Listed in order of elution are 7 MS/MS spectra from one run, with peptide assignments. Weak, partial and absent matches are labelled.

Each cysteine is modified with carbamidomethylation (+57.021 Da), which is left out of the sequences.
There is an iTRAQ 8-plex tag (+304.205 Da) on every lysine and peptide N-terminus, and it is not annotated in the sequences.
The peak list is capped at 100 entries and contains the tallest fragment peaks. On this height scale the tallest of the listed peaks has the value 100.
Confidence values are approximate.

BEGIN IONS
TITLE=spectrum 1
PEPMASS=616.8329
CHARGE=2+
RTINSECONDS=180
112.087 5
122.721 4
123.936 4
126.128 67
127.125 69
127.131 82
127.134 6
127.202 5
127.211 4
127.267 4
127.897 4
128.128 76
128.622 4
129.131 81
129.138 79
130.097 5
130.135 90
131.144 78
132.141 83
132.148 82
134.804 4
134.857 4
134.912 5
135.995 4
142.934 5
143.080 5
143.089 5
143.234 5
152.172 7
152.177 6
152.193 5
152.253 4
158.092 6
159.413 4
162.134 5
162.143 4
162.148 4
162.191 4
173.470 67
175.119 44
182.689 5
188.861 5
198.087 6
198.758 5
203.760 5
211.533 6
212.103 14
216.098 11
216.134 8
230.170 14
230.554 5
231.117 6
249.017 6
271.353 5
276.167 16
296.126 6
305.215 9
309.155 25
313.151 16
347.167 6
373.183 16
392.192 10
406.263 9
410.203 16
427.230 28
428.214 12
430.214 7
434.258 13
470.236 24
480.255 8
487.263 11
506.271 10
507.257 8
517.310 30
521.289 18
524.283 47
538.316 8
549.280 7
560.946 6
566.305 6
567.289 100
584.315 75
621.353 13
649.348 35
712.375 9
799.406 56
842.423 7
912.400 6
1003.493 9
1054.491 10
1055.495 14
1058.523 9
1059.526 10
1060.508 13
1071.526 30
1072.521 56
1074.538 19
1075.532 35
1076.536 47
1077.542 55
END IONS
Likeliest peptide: ESQPPNTR (95%)
Precursor mass error: +4.0 ppm; Bonds covered: 6 of 7; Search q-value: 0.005
What each peak is: 112.087 = imm R-17 | 158.092 = y(1)-17 | 175.119 = y(1) | 276.167 = y(2) | 305.215 = cleaved tag | 309.155 = internal PPN | 313.151 = internal SQP | 373.183 = y(3)-17 | 406.263 = a(1) | 410.203 = internal SQPP | 434.258 = b(1) | 470.236 = y(4)-17 | 487.263 = y(4) | 521.289 = b(2) | 566.305 = y(5)-18 | 567.289 = y(5)-17 | 584.315 = y(5) | 621.353 = a(3) | 649.348 = b(3) | 712.375 = y(6) | 799.406 = y(7)

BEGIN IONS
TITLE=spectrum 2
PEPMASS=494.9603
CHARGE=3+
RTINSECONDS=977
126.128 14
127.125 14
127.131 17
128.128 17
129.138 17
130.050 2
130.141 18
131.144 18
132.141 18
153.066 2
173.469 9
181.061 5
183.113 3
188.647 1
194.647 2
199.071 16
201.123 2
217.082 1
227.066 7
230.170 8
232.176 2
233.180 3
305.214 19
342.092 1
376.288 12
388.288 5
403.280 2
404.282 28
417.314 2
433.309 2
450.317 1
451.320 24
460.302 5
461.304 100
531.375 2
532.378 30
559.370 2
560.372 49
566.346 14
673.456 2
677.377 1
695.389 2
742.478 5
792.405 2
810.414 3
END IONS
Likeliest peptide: no confident match

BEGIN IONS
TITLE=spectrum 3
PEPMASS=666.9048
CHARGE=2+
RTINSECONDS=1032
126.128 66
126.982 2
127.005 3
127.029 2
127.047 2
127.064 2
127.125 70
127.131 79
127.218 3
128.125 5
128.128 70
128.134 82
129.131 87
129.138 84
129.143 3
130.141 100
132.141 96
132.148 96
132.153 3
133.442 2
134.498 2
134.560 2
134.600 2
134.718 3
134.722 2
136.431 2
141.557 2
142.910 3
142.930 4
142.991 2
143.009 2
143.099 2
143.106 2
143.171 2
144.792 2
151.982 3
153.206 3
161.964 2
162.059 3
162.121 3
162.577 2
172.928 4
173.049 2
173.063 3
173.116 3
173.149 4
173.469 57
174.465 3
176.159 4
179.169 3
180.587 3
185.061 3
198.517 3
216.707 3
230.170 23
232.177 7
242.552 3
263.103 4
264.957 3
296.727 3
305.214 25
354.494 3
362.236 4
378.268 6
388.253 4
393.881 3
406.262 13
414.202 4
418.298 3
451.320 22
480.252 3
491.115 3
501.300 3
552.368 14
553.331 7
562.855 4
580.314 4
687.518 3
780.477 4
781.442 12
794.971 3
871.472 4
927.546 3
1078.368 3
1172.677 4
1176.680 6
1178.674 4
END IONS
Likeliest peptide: no peptide assigned

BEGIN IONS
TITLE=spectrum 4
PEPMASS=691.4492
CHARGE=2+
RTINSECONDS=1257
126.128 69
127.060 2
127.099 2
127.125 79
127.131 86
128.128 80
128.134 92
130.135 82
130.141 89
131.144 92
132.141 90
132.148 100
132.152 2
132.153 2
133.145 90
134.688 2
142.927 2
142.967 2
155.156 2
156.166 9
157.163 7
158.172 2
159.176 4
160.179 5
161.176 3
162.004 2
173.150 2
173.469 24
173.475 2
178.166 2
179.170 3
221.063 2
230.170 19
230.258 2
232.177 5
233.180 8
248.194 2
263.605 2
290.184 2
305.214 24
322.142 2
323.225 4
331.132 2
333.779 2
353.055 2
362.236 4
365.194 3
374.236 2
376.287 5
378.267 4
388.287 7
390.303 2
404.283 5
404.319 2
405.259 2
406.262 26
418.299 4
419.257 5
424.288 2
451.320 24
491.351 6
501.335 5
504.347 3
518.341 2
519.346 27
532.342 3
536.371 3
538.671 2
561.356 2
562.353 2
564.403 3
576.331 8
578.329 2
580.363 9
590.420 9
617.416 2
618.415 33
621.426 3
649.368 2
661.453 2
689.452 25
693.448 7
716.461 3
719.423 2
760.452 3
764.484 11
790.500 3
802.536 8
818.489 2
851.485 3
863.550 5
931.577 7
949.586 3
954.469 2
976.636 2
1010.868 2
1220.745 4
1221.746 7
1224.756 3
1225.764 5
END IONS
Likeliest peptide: TLVALEK (90%)
Precursor mass error: +2.7 ppm; Bonds covered: 6 of 6; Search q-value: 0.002
What each peak is: 305.214 = cleaved tag | 374.236 = y(4)-17^2 | 378.267 = a(1) | 406.262 = b(1) | 451.320 = y(1) | 491.351 = a(2) | 501.335 = b(2)-18 | 519.346 = b(2) | 562.353 = y(2)-18 | 580.363 = y(2) | 590.420 = a(3) | 618.415 = b(3) | 661.453 = a(4) | 689.452 = b(4) | 693.448 = y(3) | 764.484 = y(4) | 802.536 = b(5) | 863.550 = y(5) | 931.577 = b(6) | 976.636 = y(6)

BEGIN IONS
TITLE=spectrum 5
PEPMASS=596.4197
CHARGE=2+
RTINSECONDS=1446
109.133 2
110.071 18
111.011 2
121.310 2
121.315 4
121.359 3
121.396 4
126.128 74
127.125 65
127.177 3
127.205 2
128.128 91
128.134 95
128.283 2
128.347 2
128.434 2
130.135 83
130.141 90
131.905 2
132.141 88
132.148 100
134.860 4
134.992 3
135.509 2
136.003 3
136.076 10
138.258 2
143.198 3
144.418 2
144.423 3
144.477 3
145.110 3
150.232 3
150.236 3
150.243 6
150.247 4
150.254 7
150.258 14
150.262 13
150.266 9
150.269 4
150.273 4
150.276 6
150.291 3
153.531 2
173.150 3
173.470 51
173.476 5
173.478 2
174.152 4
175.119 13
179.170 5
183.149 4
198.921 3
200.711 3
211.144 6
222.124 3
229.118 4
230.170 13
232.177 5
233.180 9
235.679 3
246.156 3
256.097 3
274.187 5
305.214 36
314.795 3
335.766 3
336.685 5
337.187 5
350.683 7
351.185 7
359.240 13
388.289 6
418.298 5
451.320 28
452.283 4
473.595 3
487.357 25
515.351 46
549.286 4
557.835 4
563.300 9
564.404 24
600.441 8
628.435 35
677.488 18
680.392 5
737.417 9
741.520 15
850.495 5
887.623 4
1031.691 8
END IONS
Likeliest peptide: no confident match

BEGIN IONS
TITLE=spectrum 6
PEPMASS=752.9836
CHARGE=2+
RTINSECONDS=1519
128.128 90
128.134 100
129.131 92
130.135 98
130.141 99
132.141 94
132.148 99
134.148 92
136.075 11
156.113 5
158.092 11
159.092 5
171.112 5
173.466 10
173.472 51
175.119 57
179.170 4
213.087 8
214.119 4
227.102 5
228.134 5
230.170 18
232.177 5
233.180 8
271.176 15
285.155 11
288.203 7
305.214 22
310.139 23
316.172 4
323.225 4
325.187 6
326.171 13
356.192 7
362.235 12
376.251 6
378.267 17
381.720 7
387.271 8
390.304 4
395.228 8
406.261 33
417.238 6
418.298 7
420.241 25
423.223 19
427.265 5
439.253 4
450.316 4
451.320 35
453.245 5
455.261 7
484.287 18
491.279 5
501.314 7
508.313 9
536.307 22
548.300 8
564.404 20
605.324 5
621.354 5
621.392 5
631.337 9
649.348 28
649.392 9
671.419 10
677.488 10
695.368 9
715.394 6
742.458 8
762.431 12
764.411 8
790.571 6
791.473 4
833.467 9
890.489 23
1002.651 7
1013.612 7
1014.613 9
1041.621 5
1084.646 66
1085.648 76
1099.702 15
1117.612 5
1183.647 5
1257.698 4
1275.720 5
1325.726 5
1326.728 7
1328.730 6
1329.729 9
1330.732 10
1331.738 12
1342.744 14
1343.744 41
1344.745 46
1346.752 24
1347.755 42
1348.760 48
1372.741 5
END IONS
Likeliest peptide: TPPDILIK (90%)
Precursor mass error: +2.7 ppm; Bonds covered: 6 of 7; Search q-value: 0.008
What each peak is: 305.214 = cleaved tag | 378.267 = a(1) | 406.261 = b(1) | 451.320 = y(1) | 564.404 = y(2) | 677.488 = y(3) | 715.394 = b(4) | 790.571 = y(4) | 1002.651 = y(6) | 1099.702 = y(7)

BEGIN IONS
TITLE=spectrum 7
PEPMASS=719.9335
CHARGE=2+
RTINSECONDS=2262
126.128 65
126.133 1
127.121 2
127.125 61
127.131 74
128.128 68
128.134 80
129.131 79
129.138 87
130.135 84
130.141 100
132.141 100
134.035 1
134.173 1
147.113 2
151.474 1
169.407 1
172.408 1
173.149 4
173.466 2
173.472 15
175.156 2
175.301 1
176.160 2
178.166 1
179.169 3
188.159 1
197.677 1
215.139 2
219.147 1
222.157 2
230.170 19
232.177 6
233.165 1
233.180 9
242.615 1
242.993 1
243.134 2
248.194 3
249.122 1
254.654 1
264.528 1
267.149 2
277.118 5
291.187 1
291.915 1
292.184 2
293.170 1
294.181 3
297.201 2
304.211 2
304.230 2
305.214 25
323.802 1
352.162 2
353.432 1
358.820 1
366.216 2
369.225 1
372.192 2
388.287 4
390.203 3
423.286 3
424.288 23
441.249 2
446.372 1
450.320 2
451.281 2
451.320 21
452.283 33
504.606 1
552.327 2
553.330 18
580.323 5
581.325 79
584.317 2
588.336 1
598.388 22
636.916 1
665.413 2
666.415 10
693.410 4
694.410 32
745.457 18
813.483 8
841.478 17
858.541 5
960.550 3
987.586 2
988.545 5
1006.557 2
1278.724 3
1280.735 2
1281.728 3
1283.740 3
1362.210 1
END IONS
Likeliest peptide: unassigned

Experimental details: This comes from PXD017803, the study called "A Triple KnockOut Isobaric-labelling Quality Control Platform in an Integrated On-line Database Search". Derived from Saccharomyces cerevisiae. The study presents a quality control platform for isobaric-tag (TMTpro) quantification built on a Triple Knock-Out yeast digest standard, in which knockout channels reveal ratio compression from ion interference. Labelled standard digests are acquired with different acquisition methods to compare interference and instrument performance. The peptides come from proteins digested with trypsin. The method of fragmentation was HCD.